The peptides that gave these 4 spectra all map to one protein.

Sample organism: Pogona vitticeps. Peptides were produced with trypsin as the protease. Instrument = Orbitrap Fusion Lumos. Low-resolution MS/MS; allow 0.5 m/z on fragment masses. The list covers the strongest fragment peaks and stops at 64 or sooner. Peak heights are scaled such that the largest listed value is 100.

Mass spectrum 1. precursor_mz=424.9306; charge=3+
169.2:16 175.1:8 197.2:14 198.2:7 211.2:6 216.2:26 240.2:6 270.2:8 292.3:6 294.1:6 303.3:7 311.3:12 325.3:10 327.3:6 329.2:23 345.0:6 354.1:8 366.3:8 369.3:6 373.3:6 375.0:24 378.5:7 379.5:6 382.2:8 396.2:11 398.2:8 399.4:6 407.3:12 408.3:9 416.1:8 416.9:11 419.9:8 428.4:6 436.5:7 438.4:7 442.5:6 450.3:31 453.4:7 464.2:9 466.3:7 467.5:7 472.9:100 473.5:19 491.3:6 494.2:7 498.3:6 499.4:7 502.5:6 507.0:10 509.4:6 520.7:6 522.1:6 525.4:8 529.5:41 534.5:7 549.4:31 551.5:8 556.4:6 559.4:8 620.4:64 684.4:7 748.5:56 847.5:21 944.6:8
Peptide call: SKIPVKAVFQR (prob. 0.99)
Assignments: y1 = 175.1; b2 = 216.2; y2 = 303.3; b6 2+ = 327.3; b3 = 329.2; y6 2+ = 375.0; y10 3+ = 396.2; y3 = 450.3; y8 2+ = 472.9; b5 = 525.4; y9 2+ = 529.5; y4 = 549.4; y5 = 620.4; y6 = 748.5; y7 = 847.5; y8 = 944.6

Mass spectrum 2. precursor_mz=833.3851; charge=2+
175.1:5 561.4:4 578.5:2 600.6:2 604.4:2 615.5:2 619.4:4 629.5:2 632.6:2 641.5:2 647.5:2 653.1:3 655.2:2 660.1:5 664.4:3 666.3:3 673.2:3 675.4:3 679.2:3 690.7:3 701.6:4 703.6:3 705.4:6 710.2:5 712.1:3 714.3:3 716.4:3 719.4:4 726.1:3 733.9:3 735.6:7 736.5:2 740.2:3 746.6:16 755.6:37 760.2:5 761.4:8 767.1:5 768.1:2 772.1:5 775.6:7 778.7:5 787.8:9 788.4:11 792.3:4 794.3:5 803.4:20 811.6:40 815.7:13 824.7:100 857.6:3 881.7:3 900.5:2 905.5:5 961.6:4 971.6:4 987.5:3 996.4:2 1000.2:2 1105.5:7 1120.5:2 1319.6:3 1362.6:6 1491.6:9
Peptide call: ARSC(+57.02)TEAEAETRER (prob. 0.99)
Assignments: y1 = 175.1; y4 = 561.4; b6 = 705.4; b13 2+ = 746.6; y6 = 761.4; p-H2O 2+ = 824.7; b8 = 905.5; y8 = 961.6; b10 = 1105.5; b12 = 1362.6; b13 = 1491.6

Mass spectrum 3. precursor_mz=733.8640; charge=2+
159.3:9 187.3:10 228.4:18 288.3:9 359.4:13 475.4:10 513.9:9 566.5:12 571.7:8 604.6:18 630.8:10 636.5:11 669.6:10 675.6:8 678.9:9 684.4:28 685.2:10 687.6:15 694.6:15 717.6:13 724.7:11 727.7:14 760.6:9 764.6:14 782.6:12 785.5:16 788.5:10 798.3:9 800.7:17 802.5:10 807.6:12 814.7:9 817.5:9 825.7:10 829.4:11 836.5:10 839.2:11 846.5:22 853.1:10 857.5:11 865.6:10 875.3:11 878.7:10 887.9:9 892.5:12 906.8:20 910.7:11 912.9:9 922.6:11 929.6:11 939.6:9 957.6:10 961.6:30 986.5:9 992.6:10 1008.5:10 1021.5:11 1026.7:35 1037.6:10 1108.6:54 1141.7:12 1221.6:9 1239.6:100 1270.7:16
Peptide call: VKMFDELEQEAK (prob. 0.99)
Assignments: b2 = 228.4; b3 = 359.4; y4 = 475.4; y5 or b5-NH3 = 604.6; y11 2+ = 684.4; y6 = 717.6; y7 or b7-NH3 = 846.5; y8 = 961.6; b8 = 992.6; y9 = 1108.6; y10 = 1239.6

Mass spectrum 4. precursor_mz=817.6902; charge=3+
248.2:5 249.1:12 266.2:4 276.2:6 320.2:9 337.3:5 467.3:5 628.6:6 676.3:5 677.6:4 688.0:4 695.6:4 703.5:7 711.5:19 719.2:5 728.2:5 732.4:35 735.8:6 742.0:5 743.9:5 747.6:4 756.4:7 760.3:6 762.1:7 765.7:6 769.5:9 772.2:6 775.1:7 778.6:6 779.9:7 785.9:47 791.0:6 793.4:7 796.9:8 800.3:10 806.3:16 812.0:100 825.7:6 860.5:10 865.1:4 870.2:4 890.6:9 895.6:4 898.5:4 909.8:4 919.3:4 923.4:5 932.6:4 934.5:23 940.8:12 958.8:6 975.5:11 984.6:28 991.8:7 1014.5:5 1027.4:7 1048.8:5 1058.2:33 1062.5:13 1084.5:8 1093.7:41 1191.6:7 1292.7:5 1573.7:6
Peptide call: QHAFSTEEDNTESDKPTEETR (prob. 0.99)
Assignments: b2-H2O = 248.2; b2-NH3 = 249.1; b2 = 266.2; y2 = 276.2; b3-NH3 = 320.2; b3 = 337.3; b4-NH3 = 467.3; y6 = 732.4; y20-NH3 3+ or y20-H2O 3+ = 769.5; p-H2O 3+ = 812.0; y7 = 860.5; y15 2+ = 890.6; y16 2+ = 940.8; y8 = 975.5; y17 2+ = 984.6; b9-H2O = 1027.4; y18 2+ = 1058.2; y9 = 1062.5; y19-H2O 2+ = 1084.5; y19 2+ = 1093.7; y10 = 1191.6; y11 = 1292.7; b14-H2O = 1573.7

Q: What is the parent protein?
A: Ankyrin-2 isoform X1 (ANK2, A0ABM5GJJ7).